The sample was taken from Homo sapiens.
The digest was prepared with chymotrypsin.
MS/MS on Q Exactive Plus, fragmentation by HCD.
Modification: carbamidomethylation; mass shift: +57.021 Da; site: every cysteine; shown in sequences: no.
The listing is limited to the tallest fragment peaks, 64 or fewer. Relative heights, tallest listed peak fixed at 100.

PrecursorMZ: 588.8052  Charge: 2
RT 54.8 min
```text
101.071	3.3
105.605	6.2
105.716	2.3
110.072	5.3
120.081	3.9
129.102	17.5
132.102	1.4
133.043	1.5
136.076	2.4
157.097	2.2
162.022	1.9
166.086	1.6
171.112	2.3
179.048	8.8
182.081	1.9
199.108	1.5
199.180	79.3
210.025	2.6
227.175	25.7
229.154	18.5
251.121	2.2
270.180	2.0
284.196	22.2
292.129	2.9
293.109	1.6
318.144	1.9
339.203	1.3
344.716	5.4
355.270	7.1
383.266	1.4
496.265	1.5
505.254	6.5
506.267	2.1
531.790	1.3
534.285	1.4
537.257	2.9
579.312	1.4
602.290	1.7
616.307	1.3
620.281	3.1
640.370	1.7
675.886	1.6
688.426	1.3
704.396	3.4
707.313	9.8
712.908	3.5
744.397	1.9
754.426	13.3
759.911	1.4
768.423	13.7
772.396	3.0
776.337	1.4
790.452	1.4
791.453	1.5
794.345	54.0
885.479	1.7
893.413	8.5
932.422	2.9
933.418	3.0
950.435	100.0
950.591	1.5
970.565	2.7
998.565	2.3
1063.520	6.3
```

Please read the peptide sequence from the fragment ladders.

Neutral mass 1175.596 Da (precursor m/z 588.8052, 2+).

y series from the C-terminal end, starting value H2O + H+ (19.018):
y1 179.048: +160.030 = C(+57.02)
y2 292.129: +113.081 = L/I
y4 505.254: +213.125 = a gap (could be G + R, or N + V, in either order)
y5 620.281: +115.027 = D
y6 707.313: +87.032 = S
y7 794.345: +87.032 = S
y8 893.413: +99.068 = V
y9 950.435: +57.022 = G
y10 1063.520: +113.085 = L/I
Remainder from the last y ion to MH+: 113.08 = L/I

b ladder as read from the N-terminus, with a proton (1.007) as the base:
b2 227.175: +226.168 = tentatively L/I + L/I
b3 284.196: +57.021 = G
b4 383.266: +99.070 = V
b 885.479: +502.213 = an unread stretch
b 998.565: +113.086 = L/I
Gap from the last b ion to MH+ - H2O: 160.03 = C(+57.02)

These steps get as far as LLGVSSD(213.125 Da)LC, leaving the gaps open. Each L may be isoleucine.

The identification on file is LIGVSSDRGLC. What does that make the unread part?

RG accounts for the 213.125 gap (calc. 213.123).
The whole peptide comes to 1175.597 Da, against 1175.596 measured.

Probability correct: 0.99
Matched peaks: 129.102: int. GV-28, 133.043: imm. C(cam), 157.097: int. GV, 171.112: int. IG, 179.048: y1, 199.180: a2, 227.175: b2, 270.180: int. IGV, 284.196: b3, 292.129: y2, 355.270: a4, 383.266: b4, 505.254: y4, 620.281: y5, 707.313: y6, 776.337: y7-18, 794.345: y7, 885.479: b9, 893.413: y8, 932.422: y9-18, 933.418: y9-18 isotope, 950.435: y9, 970.565: a10, 998.565: b10, 1063.520: y10